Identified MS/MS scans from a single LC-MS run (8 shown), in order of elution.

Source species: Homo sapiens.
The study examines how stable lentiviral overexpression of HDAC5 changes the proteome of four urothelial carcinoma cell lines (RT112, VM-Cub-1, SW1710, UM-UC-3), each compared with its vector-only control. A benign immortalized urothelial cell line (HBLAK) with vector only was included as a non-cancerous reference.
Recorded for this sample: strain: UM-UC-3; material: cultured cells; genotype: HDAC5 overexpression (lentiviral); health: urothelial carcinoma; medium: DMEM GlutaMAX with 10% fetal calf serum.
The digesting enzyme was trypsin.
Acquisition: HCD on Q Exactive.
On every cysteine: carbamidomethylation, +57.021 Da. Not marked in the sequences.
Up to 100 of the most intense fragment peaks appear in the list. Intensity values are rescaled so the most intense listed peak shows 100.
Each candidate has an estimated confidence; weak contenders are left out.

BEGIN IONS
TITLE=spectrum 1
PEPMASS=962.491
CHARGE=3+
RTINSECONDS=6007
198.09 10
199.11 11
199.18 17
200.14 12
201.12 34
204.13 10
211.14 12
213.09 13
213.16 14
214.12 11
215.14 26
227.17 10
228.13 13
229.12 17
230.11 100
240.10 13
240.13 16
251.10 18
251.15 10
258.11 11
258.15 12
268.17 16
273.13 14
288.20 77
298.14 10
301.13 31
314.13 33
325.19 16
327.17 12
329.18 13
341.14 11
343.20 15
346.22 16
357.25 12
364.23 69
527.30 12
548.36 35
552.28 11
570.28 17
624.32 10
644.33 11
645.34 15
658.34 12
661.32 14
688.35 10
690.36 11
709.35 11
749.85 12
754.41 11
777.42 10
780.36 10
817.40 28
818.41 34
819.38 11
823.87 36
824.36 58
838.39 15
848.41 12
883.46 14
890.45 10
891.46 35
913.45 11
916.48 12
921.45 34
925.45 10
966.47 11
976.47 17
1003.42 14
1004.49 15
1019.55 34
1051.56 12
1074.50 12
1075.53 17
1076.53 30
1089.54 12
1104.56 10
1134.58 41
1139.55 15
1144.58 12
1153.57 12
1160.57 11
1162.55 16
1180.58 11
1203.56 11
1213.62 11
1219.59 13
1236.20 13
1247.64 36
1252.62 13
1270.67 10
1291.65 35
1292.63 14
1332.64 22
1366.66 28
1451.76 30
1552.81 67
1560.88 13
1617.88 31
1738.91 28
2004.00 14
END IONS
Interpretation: LLHYAGEVTYSVTGFLDKNNDLLFR [probable, 90%]
Monoisotopic mass: 2884.4759 Da
Protein: Unconventional myosin-Ic (MYO1C, O00159)
Location: 544-568
Peaks accounted for: y4+ (548.36), y6+ (777.42), y7+ (891.46), y8+ (1019.55), y9+ (1134.58), y12+ (1451.76), y13+ (1552.81), y15+ (1738.91), y18++ (1051.56), y20++ (1144.58), b2+ (227.17), b3+ (364.23), b4+ (527.30), b8+ (883.46), y22-H2O++ (1252.62), b3-H2O+ (346.22), b12-H2O++ (658.34), b21-H2O++ (1160.57), a2+ (199.18), internal-AGE-H2O (240.10), internal-VTG-H2O (240.13), internal-AGE (258.11), internal-VTG (258.15)

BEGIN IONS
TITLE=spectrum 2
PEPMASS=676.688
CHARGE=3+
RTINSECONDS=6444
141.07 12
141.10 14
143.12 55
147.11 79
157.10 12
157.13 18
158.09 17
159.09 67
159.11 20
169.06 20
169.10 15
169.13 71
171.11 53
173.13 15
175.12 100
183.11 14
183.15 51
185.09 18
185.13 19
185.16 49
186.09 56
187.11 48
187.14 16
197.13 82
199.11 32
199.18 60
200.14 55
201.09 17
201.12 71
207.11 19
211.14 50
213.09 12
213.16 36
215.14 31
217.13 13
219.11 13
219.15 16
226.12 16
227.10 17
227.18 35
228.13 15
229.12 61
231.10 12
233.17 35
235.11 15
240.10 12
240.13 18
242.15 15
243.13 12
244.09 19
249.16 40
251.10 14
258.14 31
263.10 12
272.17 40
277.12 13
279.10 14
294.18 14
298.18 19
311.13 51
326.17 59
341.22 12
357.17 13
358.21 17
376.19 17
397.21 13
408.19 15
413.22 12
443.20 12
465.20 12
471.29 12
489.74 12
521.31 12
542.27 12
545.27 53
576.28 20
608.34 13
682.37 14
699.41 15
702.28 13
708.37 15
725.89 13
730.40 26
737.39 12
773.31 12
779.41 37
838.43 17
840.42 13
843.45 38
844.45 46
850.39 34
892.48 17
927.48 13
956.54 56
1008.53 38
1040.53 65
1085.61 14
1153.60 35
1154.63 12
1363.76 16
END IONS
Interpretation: VSDYISPLLNFAAEHVPR [secure, 99%]
Monoisotopic mass: 2027.0476 Da
Protein: Ectonucleoside triphosphate diphosphohydrolase 4 (ENTPD4, Q9Y227)
Location: 149-166
Peaks accounted for: y1+ (175.12), y2+ (272.17), y6+ (708.37), y7+ (779.41), y9+ (1040.53), y10+ (1153.60), y12+ (1363.76), y12++ (682.37), y13++ (725.89), b2+ (187.11), b4+ (465.20), b17++ (927.48), y1-NH3+ (158.09), b2-H2O+ (169.10), a2+ (159.11)

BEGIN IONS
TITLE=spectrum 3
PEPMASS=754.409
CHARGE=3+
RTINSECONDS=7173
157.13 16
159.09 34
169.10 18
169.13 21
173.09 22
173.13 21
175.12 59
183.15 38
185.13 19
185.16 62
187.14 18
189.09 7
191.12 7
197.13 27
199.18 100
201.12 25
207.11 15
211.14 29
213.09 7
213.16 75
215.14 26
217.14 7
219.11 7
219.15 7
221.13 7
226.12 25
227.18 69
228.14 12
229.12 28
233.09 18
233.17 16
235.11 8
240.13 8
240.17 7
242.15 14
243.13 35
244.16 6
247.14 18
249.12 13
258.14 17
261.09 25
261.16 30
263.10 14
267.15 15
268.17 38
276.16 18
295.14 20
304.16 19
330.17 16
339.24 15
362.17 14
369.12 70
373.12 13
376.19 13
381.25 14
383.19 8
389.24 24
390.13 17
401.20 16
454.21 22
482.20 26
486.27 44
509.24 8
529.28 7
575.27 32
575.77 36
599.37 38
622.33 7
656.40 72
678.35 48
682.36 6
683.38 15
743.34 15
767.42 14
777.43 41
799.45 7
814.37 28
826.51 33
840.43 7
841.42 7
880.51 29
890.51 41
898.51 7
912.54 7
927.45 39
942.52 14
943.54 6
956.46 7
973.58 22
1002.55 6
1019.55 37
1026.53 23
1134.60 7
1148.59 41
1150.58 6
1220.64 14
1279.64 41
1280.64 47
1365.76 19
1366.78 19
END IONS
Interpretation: LVVSSLEALESCFAVGPIIEK [secure, 99%]
Monoisotopic mass: 2260.2025 Da
Protein: E3 ubiquitin-protein ligase UBR4 (UBR4, Q5T4S7)
Location: 2478-2498
Peaks accounted for: y2+ (276.16), y3+ (389.24), y6+ (656.40), y8+ (826.51), y9+ (973.58), y11+ (1220.64), b2+ (213.16), b6+ (599.37), b8+ (799.45), b9+ (912.54), y2-H2O+ (258.14), b4-H2O+ (381.25), a2+ (185.16)

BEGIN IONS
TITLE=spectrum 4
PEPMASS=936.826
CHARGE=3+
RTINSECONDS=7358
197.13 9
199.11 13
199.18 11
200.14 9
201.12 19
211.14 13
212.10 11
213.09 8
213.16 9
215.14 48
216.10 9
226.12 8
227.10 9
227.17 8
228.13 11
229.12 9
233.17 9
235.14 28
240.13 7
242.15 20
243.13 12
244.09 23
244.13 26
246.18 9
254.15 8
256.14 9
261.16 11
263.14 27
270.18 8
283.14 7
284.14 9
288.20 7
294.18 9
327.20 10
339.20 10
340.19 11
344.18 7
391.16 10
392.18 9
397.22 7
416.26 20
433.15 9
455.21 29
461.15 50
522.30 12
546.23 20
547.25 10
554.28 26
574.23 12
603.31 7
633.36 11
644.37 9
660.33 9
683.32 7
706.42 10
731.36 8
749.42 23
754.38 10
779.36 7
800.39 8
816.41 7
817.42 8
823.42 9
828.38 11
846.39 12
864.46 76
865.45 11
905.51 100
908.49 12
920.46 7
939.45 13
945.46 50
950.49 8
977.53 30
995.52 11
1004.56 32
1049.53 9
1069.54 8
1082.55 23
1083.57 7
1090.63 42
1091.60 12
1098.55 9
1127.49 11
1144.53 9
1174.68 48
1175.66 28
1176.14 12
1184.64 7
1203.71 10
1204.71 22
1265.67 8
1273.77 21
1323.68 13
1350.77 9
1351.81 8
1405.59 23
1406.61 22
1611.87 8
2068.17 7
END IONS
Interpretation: TLEDPWIGSESDKFILLGYLDQLR [probable, 90%]
Monoisotopic mass: 2807.4382 Da
Protein: DnaJ homolog subfamily C member 16 (DNAJC16, Q9Y2G8)
Location: 463-486
Peaks accounted for: y2+ (288.20), y3+ (416.26), y5+ (644.37), y7+ (864.46), y8+ (977.53), y9+ (1090.63), y10+ (1203.71), y11+ (1350.77), y15++ (905.51), b2+ (215.14), b3+ (344.18), b2-H2O+ (197.13), internal-YLD (392.18), internal-PWI (397.22), internal-LEDP (455.21)

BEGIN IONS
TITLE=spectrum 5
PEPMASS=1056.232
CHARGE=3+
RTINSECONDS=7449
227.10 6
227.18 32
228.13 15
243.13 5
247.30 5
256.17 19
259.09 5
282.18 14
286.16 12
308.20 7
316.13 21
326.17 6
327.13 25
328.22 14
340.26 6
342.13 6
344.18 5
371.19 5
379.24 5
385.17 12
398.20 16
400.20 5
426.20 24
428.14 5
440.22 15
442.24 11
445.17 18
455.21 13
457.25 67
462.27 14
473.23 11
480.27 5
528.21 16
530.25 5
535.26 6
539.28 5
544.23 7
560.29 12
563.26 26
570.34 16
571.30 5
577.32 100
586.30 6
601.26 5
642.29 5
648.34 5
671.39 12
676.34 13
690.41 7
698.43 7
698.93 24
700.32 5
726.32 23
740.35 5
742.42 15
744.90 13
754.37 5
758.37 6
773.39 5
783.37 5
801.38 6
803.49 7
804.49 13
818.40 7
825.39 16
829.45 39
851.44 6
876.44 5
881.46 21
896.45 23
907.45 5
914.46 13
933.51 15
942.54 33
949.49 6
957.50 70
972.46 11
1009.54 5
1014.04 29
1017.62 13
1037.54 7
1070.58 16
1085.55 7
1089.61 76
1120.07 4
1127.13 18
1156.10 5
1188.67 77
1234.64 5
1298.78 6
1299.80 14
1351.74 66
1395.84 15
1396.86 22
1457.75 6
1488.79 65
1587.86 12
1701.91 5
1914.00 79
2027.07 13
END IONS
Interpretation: GVVWEETIILLPDNVHYVFLSATIPNAR [secure, 99%]
Monoisotopic mass: 3165.6863 Da
Protein: Exosome RNA helicase MTR4 (MTREX, P42285)
Location: 263-290
Peaks accounted for: y4+ (457.25), y5+ (570.34), y6+ (671.39), y7+ (742.42), y8+ (829.45), y9+ (942.54), y10+ (1089.61), y11+ (1188.67), y12+ (1351.74), y13+ (1488.79), y13++ (744.90), y14+ (1587.86), y15+ (1701.91), y17+ (1914.00), y17++ (957.50), y18+ (2027.07), y18++ (1014.04), y19++ (1070.58), y20++ (1127.13), b3+ (256.17), b4+ (442.24), b6+ (700.32), b7+ (801.38), b8+ (914.46), y4-NH3+ (440.22), b7-H2O+ (783.37), b8-H2O+ (896.45), b9-H2O+ (1009.54), internal-II (227.18), internal-EE (259.09), internal-VW (286.16), internal-WE (316.13), internal-LPD (326.17), internal-PDN (327.13), internal-TII (328.22), internal-IIL (340.26), internal-ETI (344.18), internal-VHY (400.20), internal-PDNV (426.20), internal-WEE (445.17), internal-EETI (473.23), internal-PDNVH (563.26), internal-PDNVHY (726.32)

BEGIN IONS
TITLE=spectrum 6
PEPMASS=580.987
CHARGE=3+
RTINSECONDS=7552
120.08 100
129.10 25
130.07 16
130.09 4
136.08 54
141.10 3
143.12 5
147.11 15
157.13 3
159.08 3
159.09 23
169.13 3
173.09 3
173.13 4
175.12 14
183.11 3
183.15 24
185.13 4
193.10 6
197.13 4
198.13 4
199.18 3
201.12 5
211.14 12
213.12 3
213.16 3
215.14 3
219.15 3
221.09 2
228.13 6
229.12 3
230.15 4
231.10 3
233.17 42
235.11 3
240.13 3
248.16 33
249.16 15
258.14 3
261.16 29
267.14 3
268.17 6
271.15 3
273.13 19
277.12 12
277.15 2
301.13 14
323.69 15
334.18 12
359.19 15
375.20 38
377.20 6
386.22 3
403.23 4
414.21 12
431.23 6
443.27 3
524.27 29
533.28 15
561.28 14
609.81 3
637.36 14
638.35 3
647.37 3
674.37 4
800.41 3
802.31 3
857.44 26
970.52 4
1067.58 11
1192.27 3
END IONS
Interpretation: FLNWIPLGYIFETK [secure, 99%]
Monoisotopic mass: 1739.9287 Da
Protein: Exportin-1 (XPO1, O14980)
Location: 232-245
Peaks accounted for: y1+ (147.11), y2+ (248.16), y3+ (377.20), y4+ (524.27), y5+ (637.36), y6+ (800.41), y7+ (857.44), y8+ (970.52), y9+ (1067.58), b2+ (261.16), b3+ (375.20), b4+ (561.28), b5+ (674.37), y1-H2O+ (129.10), y1-NH3+ (130.09), y2-H2O+ (230.15), y3-H2O+ (359.19), a2+ (233.17), a4+ (533.28), internal-IP-CO (183.15), internal-GY-CO (193.10), internal-IP (211.14), internal-GY (221.09), internal-LN (228.13), internal-ET (231.10), internal-YI-CO (249.16), internal-PLG (268.17), internal-NW-CO (273.13), internal-FE (277.12), internal-YI (277.15), internal-NW (301.13), internal-LGY (334.18), internal-LNW (414.21), internal-PLGY (431.23), imm(F) (120.08), imm(Y) (136.08), imm(W) (159.09)

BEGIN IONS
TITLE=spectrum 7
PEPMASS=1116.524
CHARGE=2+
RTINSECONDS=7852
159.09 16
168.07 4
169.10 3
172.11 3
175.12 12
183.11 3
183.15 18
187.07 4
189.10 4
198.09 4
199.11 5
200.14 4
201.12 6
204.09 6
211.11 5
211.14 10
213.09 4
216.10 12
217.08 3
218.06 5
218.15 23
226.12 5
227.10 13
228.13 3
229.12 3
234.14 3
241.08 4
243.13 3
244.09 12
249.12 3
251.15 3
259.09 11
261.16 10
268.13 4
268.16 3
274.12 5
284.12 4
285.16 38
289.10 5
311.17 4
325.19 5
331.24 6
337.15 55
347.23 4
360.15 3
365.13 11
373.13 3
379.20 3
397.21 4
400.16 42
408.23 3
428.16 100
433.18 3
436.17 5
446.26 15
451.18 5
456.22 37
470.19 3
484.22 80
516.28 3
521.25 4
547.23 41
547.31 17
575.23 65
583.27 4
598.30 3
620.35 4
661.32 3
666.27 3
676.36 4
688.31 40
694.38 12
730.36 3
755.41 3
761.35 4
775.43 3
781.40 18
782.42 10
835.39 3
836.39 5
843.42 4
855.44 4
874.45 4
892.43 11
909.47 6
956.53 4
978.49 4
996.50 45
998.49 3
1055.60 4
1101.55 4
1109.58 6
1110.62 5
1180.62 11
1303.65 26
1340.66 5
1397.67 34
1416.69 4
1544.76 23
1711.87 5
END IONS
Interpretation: [Gln->pyro-Glu]-QVGCFLFGCAISQSFTDIAK [secure, 99%]
Monoisotopic mass: 2231.0391 Da
Protein: Phospholipid phosphatase 3 (PLPP3, O14495)
Location: 129-148
Peaks accounted for: y2+ (218.15), y3+ (331.24), y4+ (446.26), y5+ (547.31), y6+ (694.38), y7+ (781.40), y8+ (909.47), y9+ (996.50), y10+ (1109.58), y11+ (1180.62), y12+ (1340.66), y13+ (1397.67), y14+ (1544.76), b2+ (211.11), b3+ (268.13), b4+ (428.16), b5+ (575.23), b6+ (688.31), b7+ (835.39), y2-H2O+ (200.14), y2-NH3+ (201.12), y6-H2O+ (676.36), y8-NH3+ (892.43), y9-H2O+ (978.49), a2+ (183.11), a4+ (400.16), a5+ (547.23), internal-SQ-H2O (198.09), internal-SQ (216.10), internal-TD (217.08), internal-GC (218.06), internal-DI (229.12), internal-FT (249.12), internal-FL (261.16), internal-GCA (289.10), internal-GCF (365.13), internal-FLF (408.23), internal-FGCA (436.17), internal-SFTD (451.18)
Probably mixed in: GGEEPLPEGLFWLLVTGHIPTEEQVSWLSK/3 at m/z 1116.91, with y2+ (234.14), b3+ (244.09), y3+ (347.23), b4+ (373.13), b5+ (470.19), b6+ (583.27), y11+ (1303.65), y15+ (1711.87)

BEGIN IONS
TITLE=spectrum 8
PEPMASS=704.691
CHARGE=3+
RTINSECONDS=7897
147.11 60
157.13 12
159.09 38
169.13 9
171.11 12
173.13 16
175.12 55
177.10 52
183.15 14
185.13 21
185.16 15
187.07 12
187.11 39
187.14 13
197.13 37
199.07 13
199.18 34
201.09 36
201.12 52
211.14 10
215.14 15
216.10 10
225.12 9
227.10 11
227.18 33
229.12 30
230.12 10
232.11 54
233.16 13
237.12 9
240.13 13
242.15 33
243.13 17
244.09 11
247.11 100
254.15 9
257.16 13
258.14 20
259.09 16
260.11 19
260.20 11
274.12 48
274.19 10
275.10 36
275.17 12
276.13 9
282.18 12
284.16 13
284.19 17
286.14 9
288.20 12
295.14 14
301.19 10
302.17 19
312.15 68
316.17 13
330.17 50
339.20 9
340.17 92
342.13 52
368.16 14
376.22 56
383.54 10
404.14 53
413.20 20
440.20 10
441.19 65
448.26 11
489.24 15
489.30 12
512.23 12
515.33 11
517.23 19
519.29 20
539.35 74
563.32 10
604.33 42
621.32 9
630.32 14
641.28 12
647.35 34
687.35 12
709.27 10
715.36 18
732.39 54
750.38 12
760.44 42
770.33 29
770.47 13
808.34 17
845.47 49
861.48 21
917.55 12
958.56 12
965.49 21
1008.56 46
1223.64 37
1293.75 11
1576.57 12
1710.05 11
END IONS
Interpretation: [Gln->pyro-Glu]-QYEILCVSQFTLQCVLK [secure, 99%]
Monoisotopic mass: 2111.0431 Da
Protein: D-aminoacyl-tRNA deacylase 1 (DTD1, Q8TEA8)
Location: 71-87
Peaks accounted for: y1+ (147.11), y2+ (260.20), y4+ (519.29), y5+ (647.35), y6+ (760.44), y7+ (861.48), y8+ (1008.56), y10+ (1223.64), b2+ (275.10), b3+ (404.14), b4+ (517.23), a2+ (247.11), a4+ (489.24)